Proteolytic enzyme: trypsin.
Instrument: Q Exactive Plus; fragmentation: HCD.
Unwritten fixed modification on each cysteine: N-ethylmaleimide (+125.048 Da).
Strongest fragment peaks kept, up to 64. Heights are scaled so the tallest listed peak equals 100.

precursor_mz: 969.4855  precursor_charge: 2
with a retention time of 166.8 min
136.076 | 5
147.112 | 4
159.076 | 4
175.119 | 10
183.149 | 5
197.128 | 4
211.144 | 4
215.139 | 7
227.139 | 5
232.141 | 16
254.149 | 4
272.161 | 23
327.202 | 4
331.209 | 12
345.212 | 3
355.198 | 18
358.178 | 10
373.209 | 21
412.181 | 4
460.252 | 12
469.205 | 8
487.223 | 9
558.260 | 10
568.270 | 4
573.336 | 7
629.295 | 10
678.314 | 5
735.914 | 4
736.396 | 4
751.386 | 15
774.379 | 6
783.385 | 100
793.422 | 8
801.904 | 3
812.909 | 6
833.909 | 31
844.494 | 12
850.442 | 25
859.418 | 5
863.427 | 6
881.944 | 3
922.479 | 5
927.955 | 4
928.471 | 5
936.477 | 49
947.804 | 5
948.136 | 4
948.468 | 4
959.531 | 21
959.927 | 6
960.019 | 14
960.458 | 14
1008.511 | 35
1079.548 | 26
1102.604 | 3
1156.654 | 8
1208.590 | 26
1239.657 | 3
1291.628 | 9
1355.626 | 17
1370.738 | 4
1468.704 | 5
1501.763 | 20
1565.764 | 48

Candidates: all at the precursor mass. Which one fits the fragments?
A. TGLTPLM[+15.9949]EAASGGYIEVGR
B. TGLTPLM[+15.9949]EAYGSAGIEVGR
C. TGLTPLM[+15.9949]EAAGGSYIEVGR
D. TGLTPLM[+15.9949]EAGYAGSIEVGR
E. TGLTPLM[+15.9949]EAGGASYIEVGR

Best fit: A

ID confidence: confident
Interpreted peaks: {"imm(Y)": 136.076, "b2": 159.076, "y1": 175.119, "int PL-CO": 183.149, "int LT-H2O": 197.128, "int PL": 211.144, "int LT": 215.139, "y2": 232.141, "b3-H2O": 254.149, "b3": 272.161, "y3": 331.209, "a4": 345.212, "b4-H2O": 355.198, "int PLM[+15.9949]": 358.178, "b4": 373.209, "y4": 460.252, "int PLM[+15.9949]E": 487.223, "int PLM[+15.9949]EA": 558.260, "y5": 573.336, "int PLM[+15.9949]EAA": 629.295, "y13++": 678.314, "y6": 736.396, "y15-CH4SO++": 751.386, "y15-H2O++": 774.379, "y15++": 783.385, "y7": 793.422, "y16-CH4SO++": 801.904, "y16++": 833.909, "y8": 850.442, "b8": 859.418, "y17-NH3++": 881.944, "y10": 1008.511, "y11": 1079.548, "y12": 1208.590, "y13-CH4SO": 1291.628, "y13": 1355.626, "y14": 1468.704, "y15-CH4SO": 1501.763, "y15": 1565.764}